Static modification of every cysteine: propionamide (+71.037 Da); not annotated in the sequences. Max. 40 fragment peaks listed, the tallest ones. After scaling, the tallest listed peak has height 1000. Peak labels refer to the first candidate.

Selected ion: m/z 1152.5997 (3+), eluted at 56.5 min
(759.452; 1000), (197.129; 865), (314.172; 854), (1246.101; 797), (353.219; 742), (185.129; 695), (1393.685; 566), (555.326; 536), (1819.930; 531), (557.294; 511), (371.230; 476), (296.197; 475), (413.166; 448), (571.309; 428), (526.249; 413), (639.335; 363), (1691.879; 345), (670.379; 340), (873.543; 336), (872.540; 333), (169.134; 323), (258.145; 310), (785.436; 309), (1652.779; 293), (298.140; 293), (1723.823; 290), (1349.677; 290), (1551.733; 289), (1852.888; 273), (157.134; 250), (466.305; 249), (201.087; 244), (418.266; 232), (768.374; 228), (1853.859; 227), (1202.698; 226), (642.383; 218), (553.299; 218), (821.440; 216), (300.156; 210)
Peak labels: 418.266 is y4, 555.326 is y5 +H, 785.436 is y7 +MV, 1349.677 is y12, 1551.733 is y14 +SD, 1652.779 is y15 +T, 1723.823 is y16 +A, 1246.101 is y23++, 1393.685 is y26++ +PVV, 185.129 is b2 +LA, 314.172 is b3 +E, 557.294 is b6 +VSG, 670.379 is b7 +L, 157.134 is a2, 642.383 is a7, 169.134 is PV-CO internal, 197.129 is PV internal, 201.087 is AE internal, 258.145 is SGL internal, 296.197 is PVV internal, 298.140 is PAE internal, 300.156 is AEV internal, 413.166 is PAED internal, 526.249 is PAEDL internal, 639.335 is PAEDLI internal
Match: LAEVSGLPVVPAEDLIEATSDCGAYVMVHSALK 0.90
Elemental formula: C152H247N37O50S2 | Mass error: +11.8 ppm | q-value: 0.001 | Order not shown by the fragments: L1-A2, V4-G6, P8-V10, P11-E17, S20-D21, C22-V26, M27-V28, S30-K33

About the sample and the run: The protease used was trypsin. Instrument used: Q Exactive.